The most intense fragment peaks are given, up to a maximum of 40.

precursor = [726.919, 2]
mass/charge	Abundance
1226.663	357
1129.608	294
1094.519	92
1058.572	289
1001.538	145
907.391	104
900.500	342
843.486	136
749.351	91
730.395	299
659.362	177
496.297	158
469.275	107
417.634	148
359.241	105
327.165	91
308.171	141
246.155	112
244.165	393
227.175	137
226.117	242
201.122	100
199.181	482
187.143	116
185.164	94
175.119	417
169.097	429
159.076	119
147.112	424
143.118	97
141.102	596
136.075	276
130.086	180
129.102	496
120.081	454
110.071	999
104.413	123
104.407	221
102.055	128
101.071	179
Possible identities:
#1 LIPAGTGLAYHIAR, 0.99
Molecular formula: C67H109N19O17 | Calculated mass: 1451.8249 Da | Share of listed intensity explained: 61% | Backbone bonds with an ion: 11 of 13 | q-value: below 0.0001 | Organism: Bordetella bronchiseptica
Explained peaks:
- 110.071: Imm-H
- 136.075: Imm-Y
- 141.102: internal PA-CO
- 159.076: internal GT
- 169.097: internal PA
- 175.119: y1
- 199.181: a2
- 226.117: internal PAG
- 227.175: b2
- 246.155: y2
- 327.165: internal PAGT
- 359.241: y3
- 496.297: y4
- 659.362: y5
- 730.395: y6
- 843.486: y7
- 900.500: y8
- 1058.572: y10
- 1129.608: y11
- 1226.663: y12

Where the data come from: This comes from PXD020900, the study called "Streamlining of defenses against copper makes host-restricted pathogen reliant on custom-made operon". Sample species: Bordetella bronchiseptica. Sample details: material: cells; medium: Stainer-Scholte medium. The proteins had been digested by trypsin. Acquisition was done on Q Exactive.